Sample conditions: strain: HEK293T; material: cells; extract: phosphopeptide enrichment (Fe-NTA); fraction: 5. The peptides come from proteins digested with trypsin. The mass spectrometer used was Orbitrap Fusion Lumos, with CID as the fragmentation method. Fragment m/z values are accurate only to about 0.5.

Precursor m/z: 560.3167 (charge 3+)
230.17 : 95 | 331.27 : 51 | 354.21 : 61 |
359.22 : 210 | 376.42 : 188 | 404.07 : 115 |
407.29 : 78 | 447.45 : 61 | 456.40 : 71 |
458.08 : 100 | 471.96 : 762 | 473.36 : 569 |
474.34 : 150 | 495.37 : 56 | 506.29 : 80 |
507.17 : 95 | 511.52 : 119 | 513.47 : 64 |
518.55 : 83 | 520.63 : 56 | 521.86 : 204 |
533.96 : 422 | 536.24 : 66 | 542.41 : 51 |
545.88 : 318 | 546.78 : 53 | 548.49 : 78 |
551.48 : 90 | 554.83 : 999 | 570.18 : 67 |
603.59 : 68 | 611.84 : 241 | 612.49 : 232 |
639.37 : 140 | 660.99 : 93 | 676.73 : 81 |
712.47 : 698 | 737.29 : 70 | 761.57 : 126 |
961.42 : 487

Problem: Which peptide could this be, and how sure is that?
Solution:
#1 (+229.16)-EPK(+229.16)EPS(+79.97)PK(+229.16)	90%

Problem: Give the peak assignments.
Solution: {"331.27": "a1", "359.22": "b1", "376.42": "y1", "407.29": "b3^2", "471.96": "b4^2", "473.36": "y2", "474.34": "y2 M+1", "511.52": "b5-H2O^2", "520.63": "b5^2", "542.41": "y3-H3PO4", "612.49": "y6^2", "639.37": "y4-H3PO4", "660.99": "y7^2", "737.29": "y4"}

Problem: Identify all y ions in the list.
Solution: y1, y2, y4, y6 and y7.

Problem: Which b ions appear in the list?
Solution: b1, b3, b4 and b5.

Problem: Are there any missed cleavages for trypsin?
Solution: 1 skipped, after K3.

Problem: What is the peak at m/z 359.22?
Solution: At m/z 359.22 the ion is b1, which denotes the first residue (E), charge 1+.